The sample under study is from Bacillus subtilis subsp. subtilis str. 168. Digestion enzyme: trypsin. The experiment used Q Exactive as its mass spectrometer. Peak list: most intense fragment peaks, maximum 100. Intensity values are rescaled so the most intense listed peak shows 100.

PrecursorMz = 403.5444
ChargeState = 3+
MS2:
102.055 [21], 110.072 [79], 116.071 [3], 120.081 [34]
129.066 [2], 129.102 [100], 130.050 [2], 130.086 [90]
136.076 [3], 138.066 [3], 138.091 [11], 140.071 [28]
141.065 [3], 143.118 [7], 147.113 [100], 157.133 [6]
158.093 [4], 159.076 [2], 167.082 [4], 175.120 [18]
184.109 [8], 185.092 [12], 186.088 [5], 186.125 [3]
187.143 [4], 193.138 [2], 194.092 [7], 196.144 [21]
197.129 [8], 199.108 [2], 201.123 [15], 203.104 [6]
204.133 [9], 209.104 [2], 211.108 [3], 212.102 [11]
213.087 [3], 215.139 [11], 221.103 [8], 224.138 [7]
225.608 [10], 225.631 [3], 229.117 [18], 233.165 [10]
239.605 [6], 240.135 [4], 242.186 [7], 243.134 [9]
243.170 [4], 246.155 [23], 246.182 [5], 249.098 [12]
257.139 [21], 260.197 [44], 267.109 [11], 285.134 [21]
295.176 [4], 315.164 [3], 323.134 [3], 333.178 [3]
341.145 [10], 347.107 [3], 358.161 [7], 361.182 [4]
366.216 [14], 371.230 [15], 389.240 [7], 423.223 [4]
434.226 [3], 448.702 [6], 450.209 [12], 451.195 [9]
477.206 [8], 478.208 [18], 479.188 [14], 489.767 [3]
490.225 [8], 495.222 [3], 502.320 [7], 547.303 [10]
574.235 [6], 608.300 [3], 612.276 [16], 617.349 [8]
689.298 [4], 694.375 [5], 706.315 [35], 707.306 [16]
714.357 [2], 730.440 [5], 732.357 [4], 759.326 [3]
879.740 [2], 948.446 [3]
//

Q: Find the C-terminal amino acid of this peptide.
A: It is lysine (K).

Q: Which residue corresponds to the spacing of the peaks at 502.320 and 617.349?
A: The two peaks differ by 115.029; this matches aspartate (D), residue mass 115.027.

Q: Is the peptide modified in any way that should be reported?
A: Yes - cyclisation to pyroglutamate on the N-terminus.

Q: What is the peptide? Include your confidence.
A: {"(pyro)-QTEHLDLELK": "very high"}

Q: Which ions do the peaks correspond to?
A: y1+ = 147.113; y2+ = 260.197; y3+ = 389.240; y4+ = 502.320; y5+ = 617.349; y6+ = 730.440; b2+ = 213.087; b4+ = 479.188; b6+ = 707.306; y1-H2O+ = 129.102; y1-NH3+ = 130.086; y2-H2O+ = 242.186; y2-NH3+ = 243.170; y3-H2O+ = 371.230; y8-H2O++ = 489.767; a2+ = 185.092; a4+ = 451.195; int. DLE = 358.161; int. EHLD = 495.222; imm(E) = 102.055; imm(H) = 110.072